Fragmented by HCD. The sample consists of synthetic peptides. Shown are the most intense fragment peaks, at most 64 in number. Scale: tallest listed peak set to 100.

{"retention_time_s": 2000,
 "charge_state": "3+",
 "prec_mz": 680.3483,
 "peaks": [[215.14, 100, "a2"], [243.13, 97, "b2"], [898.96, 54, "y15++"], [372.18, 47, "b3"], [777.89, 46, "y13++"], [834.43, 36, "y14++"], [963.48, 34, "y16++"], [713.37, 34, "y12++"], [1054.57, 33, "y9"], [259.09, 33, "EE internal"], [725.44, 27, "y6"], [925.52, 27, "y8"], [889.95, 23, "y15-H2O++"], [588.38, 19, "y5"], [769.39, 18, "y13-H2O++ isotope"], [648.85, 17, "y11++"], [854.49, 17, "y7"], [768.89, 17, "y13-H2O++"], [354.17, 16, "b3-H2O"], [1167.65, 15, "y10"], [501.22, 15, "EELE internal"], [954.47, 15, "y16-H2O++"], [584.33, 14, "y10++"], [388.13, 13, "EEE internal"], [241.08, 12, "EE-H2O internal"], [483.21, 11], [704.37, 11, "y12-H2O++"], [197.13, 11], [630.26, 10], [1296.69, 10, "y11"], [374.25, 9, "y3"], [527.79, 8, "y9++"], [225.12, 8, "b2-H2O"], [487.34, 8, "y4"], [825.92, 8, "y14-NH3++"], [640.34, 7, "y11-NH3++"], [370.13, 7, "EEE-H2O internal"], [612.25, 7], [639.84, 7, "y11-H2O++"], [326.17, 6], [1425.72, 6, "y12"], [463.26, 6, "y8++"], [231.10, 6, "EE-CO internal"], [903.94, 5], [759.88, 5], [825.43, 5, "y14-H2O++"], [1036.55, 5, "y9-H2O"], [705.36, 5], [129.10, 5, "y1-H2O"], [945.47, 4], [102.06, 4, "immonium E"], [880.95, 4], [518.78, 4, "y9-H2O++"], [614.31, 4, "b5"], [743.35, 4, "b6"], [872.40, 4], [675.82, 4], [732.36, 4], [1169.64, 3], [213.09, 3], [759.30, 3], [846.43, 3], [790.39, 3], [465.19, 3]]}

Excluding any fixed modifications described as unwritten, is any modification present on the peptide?
No, nothing to report.

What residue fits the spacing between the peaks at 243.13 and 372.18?
With a residue mass of 129.04, glutamate (E) matches the gap of 129.05.

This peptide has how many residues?
It contains 17 residues.

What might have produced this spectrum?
{"IEELEEEIEAEHTLRAK": "99%"}

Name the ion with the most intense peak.
The ion at m/z 215.14 is a2, corresponding to the first 2 residues (IE), charge 1+, minus CO.